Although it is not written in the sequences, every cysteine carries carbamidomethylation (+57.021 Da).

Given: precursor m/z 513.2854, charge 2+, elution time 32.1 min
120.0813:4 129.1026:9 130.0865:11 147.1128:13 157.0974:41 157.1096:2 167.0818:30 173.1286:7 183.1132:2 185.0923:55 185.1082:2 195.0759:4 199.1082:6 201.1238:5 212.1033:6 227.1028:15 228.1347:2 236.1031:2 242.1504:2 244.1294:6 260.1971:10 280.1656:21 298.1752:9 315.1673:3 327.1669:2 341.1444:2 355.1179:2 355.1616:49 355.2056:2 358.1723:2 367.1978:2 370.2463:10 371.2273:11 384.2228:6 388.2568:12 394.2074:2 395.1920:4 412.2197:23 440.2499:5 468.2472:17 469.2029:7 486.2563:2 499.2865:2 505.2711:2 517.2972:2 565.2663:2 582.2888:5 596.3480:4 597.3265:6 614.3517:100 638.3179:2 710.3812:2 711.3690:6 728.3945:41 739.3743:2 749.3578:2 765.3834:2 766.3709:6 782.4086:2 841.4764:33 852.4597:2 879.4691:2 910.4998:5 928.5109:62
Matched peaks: 147.1128: y1; 260.1971: y2; 388.2568: y3; 517.2972: y4; 614.3517: y5; 728.3945: y6; 841.4764: y7; 928.5109: y8; 185.0923: b2; 298.1752: b3; 412.2197: b4; 638.3179: b6; 766.3709: b7; 129.1026: y1-18; 130.0865: y1-17; 370.2463: y3-18; 371.2273: y3-17; 499.2865: y4-18; 596.3480: y5-18; 597.3265: y5-17; 710.3812: y6-18; 711.3690: y6-17; 910.4998: y8-18; 167.0818: b2-18; 280.1656: b3-18; 394.2074: b4-18; 395.1920: b4-17; 157.0974: a2; 384.2228: a4; 173.1286: internal-SL-28; 183.1132: internal-SL-18; 199.1082: internal-PE-28; 201.1238: internal-SL; 212.1033: internal-NP; 227.1028: internal-PE; 228.1347: internal-LN; 242.1504: internal-QL; 315.1673: internal-SLN; 341.1444: internal-NPE; 355.1616: internal-PEQ; 468.2472: internal-PEQL; 469.2029: internal-NPEQ
Rank 1: PSLNPEQLK [confident, 99%]
Mods: none
Calculated monoisotopic mass: 1024.5553 Da
Precursor error: +0.9 ppm
From protein: Protein kinase C and casein kinase substrate in neurons protein 2 (PACSIN2, Q9UNF0)
Protein positions: 180-188
Organism: Homo sapiens
Precursor neutral mass: 1024.556 Da

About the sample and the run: The sample was taken from Homo sapiens. Fragmentation was done with HCD.